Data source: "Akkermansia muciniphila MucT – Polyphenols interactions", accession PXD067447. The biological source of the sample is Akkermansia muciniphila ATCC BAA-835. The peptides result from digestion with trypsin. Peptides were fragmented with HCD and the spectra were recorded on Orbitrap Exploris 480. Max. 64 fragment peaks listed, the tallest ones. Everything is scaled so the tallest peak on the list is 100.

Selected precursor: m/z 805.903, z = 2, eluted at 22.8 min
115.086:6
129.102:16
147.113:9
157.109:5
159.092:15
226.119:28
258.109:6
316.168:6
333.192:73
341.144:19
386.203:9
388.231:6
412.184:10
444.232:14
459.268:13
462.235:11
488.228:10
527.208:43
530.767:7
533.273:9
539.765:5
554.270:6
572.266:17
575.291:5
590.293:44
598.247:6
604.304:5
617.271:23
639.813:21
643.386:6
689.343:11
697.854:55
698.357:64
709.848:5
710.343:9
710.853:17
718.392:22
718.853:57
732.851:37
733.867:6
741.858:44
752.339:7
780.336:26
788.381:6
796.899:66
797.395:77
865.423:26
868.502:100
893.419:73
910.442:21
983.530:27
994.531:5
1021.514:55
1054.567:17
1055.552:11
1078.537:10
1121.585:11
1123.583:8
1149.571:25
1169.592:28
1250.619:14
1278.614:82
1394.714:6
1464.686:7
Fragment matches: 129.102: y(1)-H2O | 147.113: y(1) | 159.092: imm(W) | 258.109: int GAE | 316.168: y(2)-NH3 | 333.192: y(2) | 386.203: int KGAE | 462.235: y(3) | 488.228: b(4) | 530.767: b(9)-H2O²⁺ | 533.273: y(4) | 575.291: b(10)²⁺ | 590.293: y(5) | 617.271: b(5) | 639.813: b(11)²⁺ | 718.392: y(6) | 718.853: y(12)-H2O²⁺ | 732.851: b(12)²⁺ | 752.339: a(6) | 780.336: b(6) | 796.899: parent-H2O²⁺ | 797.395: parent-NH3²⁺ | 865.423: a(7) | 893.419: b(7) | 994.531: y(8) | 1021.514: b(8) | 1078.537: b(9) | 1121.585: a(10) | 1123.583: y(9) | 1149.571: b(10) | 1250.619: a(11) | 1278.614: b(11) | 1464.686: b(12)
Likeliest peptide: RAMEEYIKGAEWK - 99%
Calculated mass: 1609.7923 Da
Observed mass: 1609.791 Da
Stretches of unproven order: R1-E4
Apparently also in the isolation window: GSAPQDADPQALAAAAR (2+), giving 388.231: y(4) | 459.268: y(5) | 643.386: y(7) | 868.502: y(9) | 983.530: y(10) | 1054.567: y(11) | 1169.592: y(12)